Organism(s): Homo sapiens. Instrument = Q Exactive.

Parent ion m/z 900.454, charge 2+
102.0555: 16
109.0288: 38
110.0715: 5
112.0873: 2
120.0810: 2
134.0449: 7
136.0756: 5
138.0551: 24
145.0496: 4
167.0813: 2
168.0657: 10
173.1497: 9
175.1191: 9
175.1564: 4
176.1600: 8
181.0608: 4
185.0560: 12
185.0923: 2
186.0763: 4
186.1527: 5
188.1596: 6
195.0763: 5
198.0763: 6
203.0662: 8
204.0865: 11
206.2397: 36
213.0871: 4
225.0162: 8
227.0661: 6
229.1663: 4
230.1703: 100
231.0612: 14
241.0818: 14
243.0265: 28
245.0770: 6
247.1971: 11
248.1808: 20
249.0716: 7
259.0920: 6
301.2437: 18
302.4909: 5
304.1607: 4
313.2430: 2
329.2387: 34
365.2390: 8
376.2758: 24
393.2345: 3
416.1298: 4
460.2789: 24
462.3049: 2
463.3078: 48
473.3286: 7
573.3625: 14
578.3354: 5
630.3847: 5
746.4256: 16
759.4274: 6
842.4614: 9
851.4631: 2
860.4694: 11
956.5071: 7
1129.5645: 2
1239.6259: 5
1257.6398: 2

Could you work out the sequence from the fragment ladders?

The precursor's neutral mass is 1798.893 Da, given m/z 900.454 and charge 2+.

From the C-terminus, the y series, with water plus one proton (19.018) as its origin:
y1 376.2758: +357.2580 = K(+229.16)
y2 463.3078: +87.0320 = S
y3 578.3354: +115.0276 = D
y5 746.4256: +168.0902 = a gap that fits A + P (order open)
y6 860.4694: +114.0438 = N
From the last y ion to the whole peptide (MH+): 939.43 = a gap, not read here

We read the b series from the N-terminus, starting from a proton (1.007):
b1 329.2387: +328.2314 = V with the terminal +229.16
b2 460.2789: +131.0402 = M
b3 573.3625: +113.0836 = L/I
b4 630.3847: +57.0222 = G
b5 759.4274: +129.0427 = E

Between the cleavages of b 759.4274 and y 860.4694, by the precursor mass: 181.01 = T(+79.97)

Partial sequence: (tmt)-VMLGET(ph)N[168.0902 Da]DSK(tmt). Read L as L or I.

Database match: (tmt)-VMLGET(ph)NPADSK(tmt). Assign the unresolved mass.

PA weighs 168.090, for the gap of 168.0902.
The peptide's calculated mass is 1798.894 Da.

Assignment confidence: very strong
Marked peaks: imm E (102.0555), tag ion (230.1703), a1 (301.2437), b1 (329.2387), y1 (376.2758), b2 (460.2789), y2 (463.3078), b3 (573.3625), y3 (578.3354), b4 (630.3847), y5 (746.4256), b5 (759.4274), b6-H3PO4 (842.4614), parent-H3PO4²⁺ (851.4631), y6 (860.4694), b7-H3PO4 (956.5071), y9-H3PO4 (1129.5645), b10-H3PO4 (1239.6259)